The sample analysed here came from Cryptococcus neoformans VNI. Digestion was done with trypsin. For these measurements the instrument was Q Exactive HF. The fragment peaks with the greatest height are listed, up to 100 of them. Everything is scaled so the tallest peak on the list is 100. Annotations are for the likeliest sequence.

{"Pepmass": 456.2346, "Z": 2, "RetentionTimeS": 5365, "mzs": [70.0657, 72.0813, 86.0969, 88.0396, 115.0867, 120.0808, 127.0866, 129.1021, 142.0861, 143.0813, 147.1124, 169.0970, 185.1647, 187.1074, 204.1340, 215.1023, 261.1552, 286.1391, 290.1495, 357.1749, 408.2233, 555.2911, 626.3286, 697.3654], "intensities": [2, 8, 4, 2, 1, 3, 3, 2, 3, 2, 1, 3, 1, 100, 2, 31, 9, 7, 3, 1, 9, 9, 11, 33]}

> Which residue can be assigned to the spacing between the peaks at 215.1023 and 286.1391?
The peaks are 71.0368 apart, matching alanine (A) with residue mass 71.0371.

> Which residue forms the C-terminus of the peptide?
Residue: lysine (K).

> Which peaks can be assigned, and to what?
a2 187.1074
y7 697.3654
b2 215.1023
y6 626.3286
y5 555.2911
y3 261.1552
y4 408.2233
imm(V) 72.0813
b3 286.1391
imm(F) 120.0808
int(AAF) 290.1495
y2 204.1340
int(AA) 143.0813
y1-H2O 129.1021
a1 88.0396
int(AA-CO) 115.0867
b4 357.1749
y1 147.1124

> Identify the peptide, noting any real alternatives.
  DVAAFFGGK	99%

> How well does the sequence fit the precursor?
The calculated m/z equals 456.2347; accordingly, the error equals -0.2 ppm.

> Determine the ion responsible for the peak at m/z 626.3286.
Ion y6 is the peak at m/z 626.3286: the last 6 residues (AFFGGK), charge 1+.

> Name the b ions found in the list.
b2, b3 and b4.

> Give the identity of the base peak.
Ion a2 is the peak at m/z 187.1074: the first 2 residues (DV), charge 1+, minus CO.